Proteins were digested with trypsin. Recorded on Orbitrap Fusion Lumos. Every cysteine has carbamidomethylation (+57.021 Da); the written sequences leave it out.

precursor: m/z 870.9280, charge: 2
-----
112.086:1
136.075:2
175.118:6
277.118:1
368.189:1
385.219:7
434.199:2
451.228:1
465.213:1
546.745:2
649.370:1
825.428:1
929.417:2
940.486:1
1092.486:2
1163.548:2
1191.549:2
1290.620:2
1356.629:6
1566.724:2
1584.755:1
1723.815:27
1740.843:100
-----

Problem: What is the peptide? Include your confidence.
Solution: RLDQCQQYVVFER
Certainty: very high

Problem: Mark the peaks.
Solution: {"175.118": "y1", "451.228": "y3", "649.370": "y5", "940.486": "y7", "1356.629": "y10", "1584.755": "y12", "385.219": "b3", "929.417": "b7", "465.213": "b7(2+)", "1092.486": "b8", "546.745": "b8(2+)", "1191.549": "b9", "1290.620": "b10", "1566.724": "b12", "434.199": "y3-17", "368.189": "b3-17", "1740.843": "p", "112.086": "immonium R-17", "136.075": "immonium Y"}

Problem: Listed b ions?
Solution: b3, b7, b8, b9, b10 and b12.

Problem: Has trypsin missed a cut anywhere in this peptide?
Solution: The count is 1, after R1.